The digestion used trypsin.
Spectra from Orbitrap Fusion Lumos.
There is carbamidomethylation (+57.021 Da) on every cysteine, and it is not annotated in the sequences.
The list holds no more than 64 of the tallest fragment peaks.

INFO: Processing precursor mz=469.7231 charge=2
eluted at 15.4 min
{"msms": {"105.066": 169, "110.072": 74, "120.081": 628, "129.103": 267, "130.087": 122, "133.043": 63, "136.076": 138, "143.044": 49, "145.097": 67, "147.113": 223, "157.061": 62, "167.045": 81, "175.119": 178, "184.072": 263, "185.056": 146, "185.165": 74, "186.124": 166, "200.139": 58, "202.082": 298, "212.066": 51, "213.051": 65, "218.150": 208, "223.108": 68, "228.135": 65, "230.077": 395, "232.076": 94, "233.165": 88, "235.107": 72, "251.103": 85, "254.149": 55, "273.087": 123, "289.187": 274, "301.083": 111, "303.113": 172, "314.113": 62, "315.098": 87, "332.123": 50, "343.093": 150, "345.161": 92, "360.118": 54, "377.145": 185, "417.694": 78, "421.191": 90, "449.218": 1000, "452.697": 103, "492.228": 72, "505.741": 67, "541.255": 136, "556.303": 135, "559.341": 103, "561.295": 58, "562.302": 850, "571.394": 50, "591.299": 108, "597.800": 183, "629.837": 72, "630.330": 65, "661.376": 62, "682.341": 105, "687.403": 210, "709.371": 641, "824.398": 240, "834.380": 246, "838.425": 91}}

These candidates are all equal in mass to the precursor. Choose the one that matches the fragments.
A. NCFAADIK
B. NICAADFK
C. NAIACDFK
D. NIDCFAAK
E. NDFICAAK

Option: E; peptide: NDFICAAK. The b and y ion matches total 2 for A, 3 for B, 2 for C, 5 for D and 9 for E.

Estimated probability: 99%
Marked peaks: 120.08 immonium F | 129.10 y(1)-H2O | 130.09 y(1)-NH3 | 133.04 immonium C(cam) | 147.11 y(1) | 200.14 y(2)-H2O | 202.08 a(2) | 212.07 b(2)-H2O | 213.05 b(2)-NH3 | 218.15 y(2) | 230.08 b(2) | 232.08 internal CA | 289.19 y(3) | 303.11 internal CAA | 345.16 internal ICA | 360.12 b(3)-NH3 | 377.15 b(3) | 421.19 internal FIC | 449.22 y(4) | 492.23 internal FICA | 562.30 y(5) | 709.37 y(6) | 824.40 y(7)